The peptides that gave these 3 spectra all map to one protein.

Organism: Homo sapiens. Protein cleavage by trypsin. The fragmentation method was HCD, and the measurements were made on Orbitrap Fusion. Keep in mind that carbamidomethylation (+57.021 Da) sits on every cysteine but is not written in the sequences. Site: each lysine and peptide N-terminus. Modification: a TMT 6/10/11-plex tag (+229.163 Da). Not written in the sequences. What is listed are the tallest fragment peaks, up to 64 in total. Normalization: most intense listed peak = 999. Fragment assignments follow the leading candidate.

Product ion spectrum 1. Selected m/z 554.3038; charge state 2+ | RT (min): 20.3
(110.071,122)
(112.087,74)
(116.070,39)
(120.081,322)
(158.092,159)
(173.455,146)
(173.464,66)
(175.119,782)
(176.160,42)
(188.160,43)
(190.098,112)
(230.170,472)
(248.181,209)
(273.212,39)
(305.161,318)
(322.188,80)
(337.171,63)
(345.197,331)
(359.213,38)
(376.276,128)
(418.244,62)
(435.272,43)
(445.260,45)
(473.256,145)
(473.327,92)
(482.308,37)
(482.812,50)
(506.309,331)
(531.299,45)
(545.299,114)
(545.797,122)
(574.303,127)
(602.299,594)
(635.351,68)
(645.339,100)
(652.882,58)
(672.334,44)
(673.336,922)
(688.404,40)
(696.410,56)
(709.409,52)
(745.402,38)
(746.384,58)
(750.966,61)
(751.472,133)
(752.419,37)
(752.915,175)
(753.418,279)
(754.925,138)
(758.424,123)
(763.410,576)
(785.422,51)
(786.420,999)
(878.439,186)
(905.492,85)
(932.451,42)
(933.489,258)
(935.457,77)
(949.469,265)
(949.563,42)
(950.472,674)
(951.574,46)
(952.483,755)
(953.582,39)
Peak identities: y1 175.119, y2 322.188, y3 435.272, y4 506.309, y5 635.351, y6 763.410, b1 345.197, b2 473.256, b3 602.299, b4 673.336, b5 786.420, b6 933.489, y1-NH3 158.092, y2-NH3 305.161, y3-NH3 418.244, y6-H2O 745.402, y6-NH3 746.384, a2 445.260, a3 574.303, a4 645.339, a5 758.424, a6 905.492, prec-H2O²⁺ 545.299, imm R-NH3 112.087, imm F 120.081, intact tag 230.170, prec-H2O²⁺ 13C 545.797
Peptide: DQEALFR [near certain, 99%]

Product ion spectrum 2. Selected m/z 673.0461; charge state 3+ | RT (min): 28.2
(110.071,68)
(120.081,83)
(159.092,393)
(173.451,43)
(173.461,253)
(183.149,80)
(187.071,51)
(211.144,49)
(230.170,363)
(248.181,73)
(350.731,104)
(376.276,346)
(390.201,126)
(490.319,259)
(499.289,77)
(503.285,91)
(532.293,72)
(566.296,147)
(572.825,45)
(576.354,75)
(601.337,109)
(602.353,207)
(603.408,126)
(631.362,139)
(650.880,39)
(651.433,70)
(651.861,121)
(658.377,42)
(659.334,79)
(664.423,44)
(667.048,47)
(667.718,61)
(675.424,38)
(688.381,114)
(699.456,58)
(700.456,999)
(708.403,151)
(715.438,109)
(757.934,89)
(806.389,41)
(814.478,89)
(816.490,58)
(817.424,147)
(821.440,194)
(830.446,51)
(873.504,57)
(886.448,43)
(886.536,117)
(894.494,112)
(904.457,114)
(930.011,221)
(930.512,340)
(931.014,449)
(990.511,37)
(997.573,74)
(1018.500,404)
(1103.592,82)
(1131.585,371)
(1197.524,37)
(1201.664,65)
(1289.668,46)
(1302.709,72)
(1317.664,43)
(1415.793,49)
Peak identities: y1 376.276, y2 490.319, y3 603.408, y4 700.456, y4²⁺ 350.731, y5 886.536, b3 532.293, b4 631.362, b5 688.381, b6 817.424, b7 904.457, b8 1018.500, b9 1131.585, b10 1317.664, b7-H2O 886.448, a8 990.511, a9 1103.592, a10 1289.668, internal PL-CO 183.149, internal GE 187.071, internal PL 211.144, imm W 159.092, intact tag 230.170
Peptide: TSNVGESNLWPLNK [very likely, 90%]

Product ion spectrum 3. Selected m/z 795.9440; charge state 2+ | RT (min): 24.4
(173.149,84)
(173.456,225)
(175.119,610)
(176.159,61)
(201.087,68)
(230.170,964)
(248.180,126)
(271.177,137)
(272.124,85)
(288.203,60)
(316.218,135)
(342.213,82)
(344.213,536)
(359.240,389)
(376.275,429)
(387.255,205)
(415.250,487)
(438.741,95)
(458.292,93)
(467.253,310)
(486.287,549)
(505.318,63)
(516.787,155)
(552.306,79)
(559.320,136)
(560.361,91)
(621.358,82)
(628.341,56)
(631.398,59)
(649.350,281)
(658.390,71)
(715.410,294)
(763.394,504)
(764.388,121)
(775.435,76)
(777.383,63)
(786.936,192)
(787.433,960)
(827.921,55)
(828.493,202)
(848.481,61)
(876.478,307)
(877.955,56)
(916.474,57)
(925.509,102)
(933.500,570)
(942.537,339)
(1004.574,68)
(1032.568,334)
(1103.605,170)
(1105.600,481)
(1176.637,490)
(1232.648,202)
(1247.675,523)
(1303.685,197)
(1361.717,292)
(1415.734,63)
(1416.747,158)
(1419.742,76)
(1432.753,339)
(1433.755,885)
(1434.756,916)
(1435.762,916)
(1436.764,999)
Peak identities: y1 175.119, y2 288.203, y3 359.240, y5 559.320, y6 658.390, y7 715.410, y8 828.493, y9 942.537, y10 1105.600, y11 1176.637, y12 1247.675, b1 344.213, b2 415.250, b3 486.287, b4 649.350, b5 763.394, b6 876.478, b7 933.500, b8 1032.568, b9 1103.605, b10 1232.648, b11 1303.685, y2-NH3 271.177, y3-NH3 342.213, y9-NH3 925.509, b7-NH3 916.474, a1 316.218, a2 387.255, a3 458.292, a4 621.358, a6 848.481, a8 1004.574, prec-H2O²⁺ 786.936, prec-NH3²⁺ 787.433, internal AE 201.087, internal AEA 272.124, intact tag 230.170
Peptide: NAAYNLGVAEAIR [near certain, 99%]

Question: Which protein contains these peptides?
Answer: Coiled-coil domain-containing protein 81 (CCDC81, Q6ZN84).

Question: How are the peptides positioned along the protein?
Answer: DQEALFR (363-369), NAAYNLGVAEAIR (384-396), TSNVGESNLWPLNK (630-643).

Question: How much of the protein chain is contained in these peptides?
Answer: In residues: 34 of 652, or 5%.